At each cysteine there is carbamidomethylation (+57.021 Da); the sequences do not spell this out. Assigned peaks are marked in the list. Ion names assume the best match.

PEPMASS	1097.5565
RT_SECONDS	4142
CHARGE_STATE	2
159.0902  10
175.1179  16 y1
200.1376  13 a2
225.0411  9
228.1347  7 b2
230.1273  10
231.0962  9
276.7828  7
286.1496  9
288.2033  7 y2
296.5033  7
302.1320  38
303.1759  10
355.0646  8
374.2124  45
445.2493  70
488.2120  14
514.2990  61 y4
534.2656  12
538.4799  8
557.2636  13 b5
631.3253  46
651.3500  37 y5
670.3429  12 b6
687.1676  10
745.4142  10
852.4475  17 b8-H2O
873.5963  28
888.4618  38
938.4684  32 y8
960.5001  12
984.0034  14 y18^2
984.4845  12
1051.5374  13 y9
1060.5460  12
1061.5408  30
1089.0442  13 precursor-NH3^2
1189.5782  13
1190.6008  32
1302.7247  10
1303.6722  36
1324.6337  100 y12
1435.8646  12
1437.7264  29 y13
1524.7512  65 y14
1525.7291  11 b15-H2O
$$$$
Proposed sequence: NISNQLSIGTDISAQ[Deamidated]HPELR
Reliability: secure, 99%
PTMs: deamidation on Q15; Elemental formula: C92H152N28O34; Intensity explained: 45%; Protein match: Secernin-2 (SCRN2, Q96FV2); Protein's organism: Homo sapiens; Precursor neutral mass: 2193.098 Da

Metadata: Species sampled: Homo sapiens. Proteins were digested with trypsin. Fragmentation method: HCD.